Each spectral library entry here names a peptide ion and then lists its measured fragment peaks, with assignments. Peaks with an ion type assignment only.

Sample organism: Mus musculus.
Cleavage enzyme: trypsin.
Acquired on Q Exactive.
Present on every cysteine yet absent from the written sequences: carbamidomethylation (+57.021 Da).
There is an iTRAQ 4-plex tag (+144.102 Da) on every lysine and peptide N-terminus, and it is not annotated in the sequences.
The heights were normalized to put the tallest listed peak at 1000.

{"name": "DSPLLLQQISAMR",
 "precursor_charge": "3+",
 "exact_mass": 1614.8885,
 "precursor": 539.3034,
 "mz_values": [101.071,145.108,158.092,175.119,242.149,289.133,347.167,377.196,408.213,464.228,529.309,557.305,577.312,642.394,670.389,687.361,688.348,705.371,783.474,816.403,833.431],
 "intensity_values": [99,102,87,532,117,107,129,101,79,496,184,1000,312,202,879,72,94,409,141,165,304],
 "annotation": ["Imm-Q","intact tag","y1-NH3","y1","LQ internal","y2-NH3","b2","y3","y7-H2O++","y4","a4","b4","y5","a5","b5","y6-H2O","y6-NH3","y6","b6","y7-NH3","y7"]}
Estimated confidence: confident, 99%